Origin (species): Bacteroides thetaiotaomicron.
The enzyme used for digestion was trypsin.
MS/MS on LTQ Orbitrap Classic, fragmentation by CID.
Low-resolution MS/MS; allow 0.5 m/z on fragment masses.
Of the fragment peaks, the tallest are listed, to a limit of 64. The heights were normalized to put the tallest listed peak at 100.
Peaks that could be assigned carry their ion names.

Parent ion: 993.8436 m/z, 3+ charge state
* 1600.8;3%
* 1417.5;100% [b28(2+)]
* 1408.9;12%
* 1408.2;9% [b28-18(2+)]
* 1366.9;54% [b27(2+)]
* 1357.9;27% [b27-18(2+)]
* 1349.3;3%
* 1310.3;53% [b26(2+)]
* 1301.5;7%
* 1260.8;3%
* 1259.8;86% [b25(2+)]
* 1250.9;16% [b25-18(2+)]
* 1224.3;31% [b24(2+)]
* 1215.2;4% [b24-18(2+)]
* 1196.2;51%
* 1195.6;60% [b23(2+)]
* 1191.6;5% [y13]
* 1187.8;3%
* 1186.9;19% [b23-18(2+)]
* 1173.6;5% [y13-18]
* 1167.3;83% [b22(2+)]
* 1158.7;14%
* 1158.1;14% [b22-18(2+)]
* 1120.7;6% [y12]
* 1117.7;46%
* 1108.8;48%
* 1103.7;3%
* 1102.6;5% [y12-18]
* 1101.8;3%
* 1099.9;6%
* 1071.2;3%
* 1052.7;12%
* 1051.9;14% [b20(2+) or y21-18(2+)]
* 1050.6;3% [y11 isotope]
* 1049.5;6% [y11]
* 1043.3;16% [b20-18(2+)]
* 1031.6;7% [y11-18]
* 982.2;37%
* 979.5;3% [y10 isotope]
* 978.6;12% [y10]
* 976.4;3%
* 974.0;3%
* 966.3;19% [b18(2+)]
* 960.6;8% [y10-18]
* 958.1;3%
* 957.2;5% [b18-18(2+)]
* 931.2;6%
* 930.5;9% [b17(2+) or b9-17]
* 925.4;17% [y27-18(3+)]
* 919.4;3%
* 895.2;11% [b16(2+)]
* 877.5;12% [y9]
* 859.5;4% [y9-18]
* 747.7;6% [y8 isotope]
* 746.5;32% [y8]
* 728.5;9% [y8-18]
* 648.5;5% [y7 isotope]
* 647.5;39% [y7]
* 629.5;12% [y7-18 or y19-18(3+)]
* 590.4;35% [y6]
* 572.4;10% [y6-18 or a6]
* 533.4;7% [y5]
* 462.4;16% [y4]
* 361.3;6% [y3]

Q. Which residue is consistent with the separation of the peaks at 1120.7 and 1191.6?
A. Delta = 70.9; match: alanine (A) (residue mass 71.0).

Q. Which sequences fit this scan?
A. GMPVTNFISEEKLNEVAAATMVGGATLTK (prob. 99%)

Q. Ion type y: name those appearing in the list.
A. y3, y4, y5, y6, y7, y8, y9, y10, y11, y12 and y13.

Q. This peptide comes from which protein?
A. Malate dehydrogenase (mdh, Q8A0W0), residues 192 to 220.